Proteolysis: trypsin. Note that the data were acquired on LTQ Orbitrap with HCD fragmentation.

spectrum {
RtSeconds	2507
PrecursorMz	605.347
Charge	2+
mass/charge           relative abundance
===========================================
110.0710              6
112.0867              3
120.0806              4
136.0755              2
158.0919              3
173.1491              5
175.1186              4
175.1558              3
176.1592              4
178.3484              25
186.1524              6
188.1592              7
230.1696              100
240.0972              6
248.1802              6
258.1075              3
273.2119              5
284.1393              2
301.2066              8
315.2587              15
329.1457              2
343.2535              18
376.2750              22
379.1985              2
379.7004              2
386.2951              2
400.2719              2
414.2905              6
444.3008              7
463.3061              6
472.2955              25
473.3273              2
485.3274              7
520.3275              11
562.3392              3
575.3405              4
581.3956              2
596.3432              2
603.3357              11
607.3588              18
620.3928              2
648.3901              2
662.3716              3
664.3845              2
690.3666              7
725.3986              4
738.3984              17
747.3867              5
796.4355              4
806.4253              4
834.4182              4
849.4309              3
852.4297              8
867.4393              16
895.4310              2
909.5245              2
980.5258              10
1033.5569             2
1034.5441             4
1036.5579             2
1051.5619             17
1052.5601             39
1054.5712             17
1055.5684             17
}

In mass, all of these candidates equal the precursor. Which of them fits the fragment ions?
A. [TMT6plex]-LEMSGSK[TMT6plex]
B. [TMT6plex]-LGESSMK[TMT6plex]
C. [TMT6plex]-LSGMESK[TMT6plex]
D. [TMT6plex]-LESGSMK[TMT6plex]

Final answer: A, [TMT6plex]-LEMSGSK[TMT6plex]. Series b and y, matched ions: 12 for A, 5 for B, 6 for C and 6 for D.

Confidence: confident, 99%
Assignments: whole tag = 230.1696, a1+ = 315.2587, b1+ = 343.2535, y1+ = 376.2750, a2+ = 444.3008, y2+ = 463.3061, b2+ = 472.2955, y3+ = 520.3275, a3+ = 575.3405, parent-H2O++ = 596.3432, b3+ = 603.3357, y4+ = 607.3588, a4+ = 662.3716, b4+ = 690.3666, y5+ = 738.3984, b5+ = 747.3867, a6+ = 806.4253, b6+ = 834.4182, y6-H2O+ = 849.4309, y6+ = 867.4393
Looks chimeric with: [TMT6plex]-ALAYGEK[TMT6plex] [z=2] - b2+ = 414.2905, b3+ = 485.3274, y3+ = 562.3392, b4+ = 648.3901, y4+ = 725.3986, y5+ = 796.4355, y6+ = 909.5245